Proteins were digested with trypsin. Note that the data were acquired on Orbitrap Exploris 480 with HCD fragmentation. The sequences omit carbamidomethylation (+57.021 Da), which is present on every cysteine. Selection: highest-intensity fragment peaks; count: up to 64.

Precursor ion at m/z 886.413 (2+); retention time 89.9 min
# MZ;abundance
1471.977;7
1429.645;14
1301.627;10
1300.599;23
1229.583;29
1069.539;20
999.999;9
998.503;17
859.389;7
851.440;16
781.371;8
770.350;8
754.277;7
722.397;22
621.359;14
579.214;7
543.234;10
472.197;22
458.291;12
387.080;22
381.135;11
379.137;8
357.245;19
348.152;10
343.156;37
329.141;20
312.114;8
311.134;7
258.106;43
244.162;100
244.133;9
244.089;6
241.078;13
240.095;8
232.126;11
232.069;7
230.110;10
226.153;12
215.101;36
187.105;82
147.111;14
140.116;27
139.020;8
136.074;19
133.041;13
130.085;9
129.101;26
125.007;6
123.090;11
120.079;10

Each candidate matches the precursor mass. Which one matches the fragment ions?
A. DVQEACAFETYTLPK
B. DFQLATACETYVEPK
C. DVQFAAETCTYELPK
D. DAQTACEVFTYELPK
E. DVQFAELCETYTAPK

Option: A; peptide: DVQEACAFETYTLPK. Matching b and y ions: 16 for A, 2 for B, 6 for C, 3 for D and 5 for E.

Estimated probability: 0.99
What each peak is: 120.079 -> imm. F, 129.101 -> y1-H2O, 130.085 -> y1-NH3, 133.041 -> imm. C(cam), 136.074 -> imm. Y, 147.111 -> y1, 187.105 -> a2, 215.101 -> b2, 226.153 -> y2-H2O, 230.110 -> internal QE-CO, 240.095 -> internal QE-H2O, 244.162 -> y2, 258.106 -> internal QE, 329.141 -> internal QEA, 343.156 -> b3, 348.152 -> internal AFE, 357.245 -> y3, 379.137 -> internal CAF, 458.291 -> y4, 472.197 -> b4, 543.234 -> b5, 621.359 -> y5, 722.397 -> y6, 770.350 -> y13-H2O^2, 851.440 -> y7, 998.503 -> y8, 1069.539 -> y9, 1229.583 -> y10, 1300.599 -> y11, 1429.645 -> y12